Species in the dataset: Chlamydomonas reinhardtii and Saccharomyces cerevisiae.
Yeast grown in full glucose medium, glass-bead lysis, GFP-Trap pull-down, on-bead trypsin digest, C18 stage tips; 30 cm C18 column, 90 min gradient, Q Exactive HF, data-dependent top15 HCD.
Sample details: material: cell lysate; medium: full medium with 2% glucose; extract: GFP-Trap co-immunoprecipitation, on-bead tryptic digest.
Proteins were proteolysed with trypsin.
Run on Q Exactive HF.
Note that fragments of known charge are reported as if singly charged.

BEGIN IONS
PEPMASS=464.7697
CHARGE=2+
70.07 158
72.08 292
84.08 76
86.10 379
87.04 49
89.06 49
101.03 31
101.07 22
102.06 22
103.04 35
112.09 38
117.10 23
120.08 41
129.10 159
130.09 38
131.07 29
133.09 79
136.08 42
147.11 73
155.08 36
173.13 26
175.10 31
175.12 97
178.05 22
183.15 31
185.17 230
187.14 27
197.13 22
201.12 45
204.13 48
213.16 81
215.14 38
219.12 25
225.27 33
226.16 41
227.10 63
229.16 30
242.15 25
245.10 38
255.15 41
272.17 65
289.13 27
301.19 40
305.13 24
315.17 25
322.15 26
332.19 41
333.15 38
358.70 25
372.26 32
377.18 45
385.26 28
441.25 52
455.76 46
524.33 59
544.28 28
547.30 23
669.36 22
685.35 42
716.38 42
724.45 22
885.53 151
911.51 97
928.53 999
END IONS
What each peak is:
928.53	precursor
86.10	imm. L/I
70.07	imm. P
175.12	y1
272.17	y2
524.33	y4-NH3
455.76	precursor-H2O++
255.15	y2-NH3
112.09	imm. R-NH3
101.03	b1
544.28	b5
385.26	y3
724.45	y6-NH3
Top hit: [Carbamyl]-GSSIRIPR
Probability correct: 40%
Alternative assignments: nothing close
Neutral mass: 927.525 Da